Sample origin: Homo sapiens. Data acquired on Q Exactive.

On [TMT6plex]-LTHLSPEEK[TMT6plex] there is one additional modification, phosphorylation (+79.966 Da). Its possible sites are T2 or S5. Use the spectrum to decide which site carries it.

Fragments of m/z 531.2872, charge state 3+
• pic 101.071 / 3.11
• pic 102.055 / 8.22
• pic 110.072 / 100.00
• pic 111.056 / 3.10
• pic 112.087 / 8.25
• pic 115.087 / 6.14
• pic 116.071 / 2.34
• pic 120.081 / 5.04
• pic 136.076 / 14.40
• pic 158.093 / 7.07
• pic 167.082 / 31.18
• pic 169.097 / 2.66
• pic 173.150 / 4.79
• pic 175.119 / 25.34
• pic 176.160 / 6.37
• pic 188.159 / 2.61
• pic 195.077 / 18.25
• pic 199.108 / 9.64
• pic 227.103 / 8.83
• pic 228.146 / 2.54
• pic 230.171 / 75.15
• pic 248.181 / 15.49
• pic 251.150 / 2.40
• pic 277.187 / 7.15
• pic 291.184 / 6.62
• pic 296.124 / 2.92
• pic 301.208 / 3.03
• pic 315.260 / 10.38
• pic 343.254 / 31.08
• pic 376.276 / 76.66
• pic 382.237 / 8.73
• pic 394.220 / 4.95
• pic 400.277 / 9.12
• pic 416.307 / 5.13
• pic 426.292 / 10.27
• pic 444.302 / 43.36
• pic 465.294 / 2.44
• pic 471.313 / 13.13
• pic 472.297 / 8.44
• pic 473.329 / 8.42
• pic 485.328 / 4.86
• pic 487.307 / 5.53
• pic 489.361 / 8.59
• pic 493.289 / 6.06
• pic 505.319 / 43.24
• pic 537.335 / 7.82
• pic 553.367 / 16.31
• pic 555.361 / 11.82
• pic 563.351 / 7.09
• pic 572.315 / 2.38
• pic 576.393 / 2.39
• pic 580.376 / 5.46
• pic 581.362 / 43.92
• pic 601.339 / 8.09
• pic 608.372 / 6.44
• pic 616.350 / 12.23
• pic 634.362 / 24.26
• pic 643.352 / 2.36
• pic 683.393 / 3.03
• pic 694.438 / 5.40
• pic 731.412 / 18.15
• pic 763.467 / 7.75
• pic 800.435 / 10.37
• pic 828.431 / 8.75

Ion(s) b3^2 at 291.184, b2 at 444.302 and b3 at 581.362: match for S5, no match for T2. The peptide is [TMT6plex]-LTHLS[Phospho]PEEK[TMT6plex]; the site is S5.

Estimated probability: 0.99
Assignments: y1 376.276, y2 505.319, y3 634.362, y4 731.412, b1 343.254, b2 444.302, b3 581.362, b3^2 291.184, b4 694.438, y2-18 487.307, y3-18 616.350, y5-98 800.435, b2-18 426.292, b3-18 563.351, b5-98 763.467, b5-98^2 382.237, a1 315.260, a2 416.307, a3 553.367, int PE-28 199.108, int PE 227.103, int HL 251.150, imm. E 102.055, imm. H 110.072, whole tag 230.171